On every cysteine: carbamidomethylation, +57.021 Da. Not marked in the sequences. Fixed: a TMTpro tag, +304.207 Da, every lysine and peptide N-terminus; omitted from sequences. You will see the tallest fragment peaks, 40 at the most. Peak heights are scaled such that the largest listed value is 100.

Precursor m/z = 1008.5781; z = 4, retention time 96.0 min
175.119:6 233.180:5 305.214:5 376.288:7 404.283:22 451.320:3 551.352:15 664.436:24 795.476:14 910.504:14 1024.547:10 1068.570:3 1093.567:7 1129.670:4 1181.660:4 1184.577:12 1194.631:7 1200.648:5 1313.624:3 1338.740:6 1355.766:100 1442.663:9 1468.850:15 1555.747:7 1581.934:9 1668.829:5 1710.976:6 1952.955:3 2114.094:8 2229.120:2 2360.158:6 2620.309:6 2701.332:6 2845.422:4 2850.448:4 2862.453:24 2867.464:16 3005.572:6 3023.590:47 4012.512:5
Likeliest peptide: VLTDIKADKDQANDGLSSALLILYLDSAR, 60% / none of these, 40%
Measured neutral mass: 4030.283 Da
Ion assignments: {"y1": 175.119, "b1": 404.283, "a1": 376.288, "intact tag": 305.214}

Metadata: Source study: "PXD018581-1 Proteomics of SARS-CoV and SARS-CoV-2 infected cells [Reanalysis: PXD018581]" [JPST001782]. The protein sample was treated with trypsin for digestion. Source instrument: Q Exactive HF-X.